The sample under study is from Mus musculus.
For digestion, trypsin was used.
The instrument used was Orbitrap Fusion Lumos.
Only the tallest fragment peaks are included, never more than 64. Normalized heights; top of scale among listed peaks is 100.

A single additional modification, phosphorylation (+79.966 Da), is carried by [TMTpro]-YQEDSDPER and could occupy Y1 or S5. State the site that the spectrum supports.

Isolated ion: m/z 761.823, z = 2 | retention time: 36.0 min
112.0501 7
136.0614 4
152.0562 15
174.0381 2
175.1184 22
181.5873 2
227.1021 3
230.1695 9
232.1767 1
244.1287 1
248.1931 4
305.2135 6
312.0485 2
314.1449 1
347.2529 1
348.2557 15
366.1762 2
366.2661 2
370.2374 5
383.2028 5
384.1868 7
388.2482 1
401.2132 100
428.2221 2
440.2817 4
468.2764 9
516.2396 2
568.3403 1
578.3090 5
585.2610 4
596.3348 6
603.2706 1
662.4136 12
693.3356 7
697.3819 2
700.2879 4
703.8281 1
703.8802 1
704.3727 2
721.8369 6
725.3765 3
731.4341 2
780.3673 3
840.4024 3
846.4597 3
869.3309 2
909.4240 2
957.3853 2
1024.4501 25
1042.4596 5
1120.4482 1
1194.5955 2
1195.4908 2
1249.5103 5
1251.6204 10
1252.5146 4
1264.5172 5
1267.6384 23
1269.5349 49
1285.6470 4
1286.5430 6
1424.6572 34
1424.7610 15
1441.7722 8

The site that agrees with b1 at 468.2764, b2 at 596.3348 and b3 at 725.3765 is S5 and not Y1. It sits on S5: [TMTpro]-YQEDS[Phospho]DPER.

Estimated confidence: high
Labelled peaks:
  175.12 y1
  401.21 y3
  516.24 y4
  468.28 b1
  596.33 b2
  725.38 b3
  840.40 b4
  383.20 y3-H2O
  384.19 y3-NH3
  585.26 y5-H3PO4
  700.29 y6-H3PO4
  957.39 y8-H3PO4
  909.42 b5-H3PO4
  1024.45 b6-H3PO4
  440.28 a1
  568.34 a2
  697.38 a3
  305.21 tag ion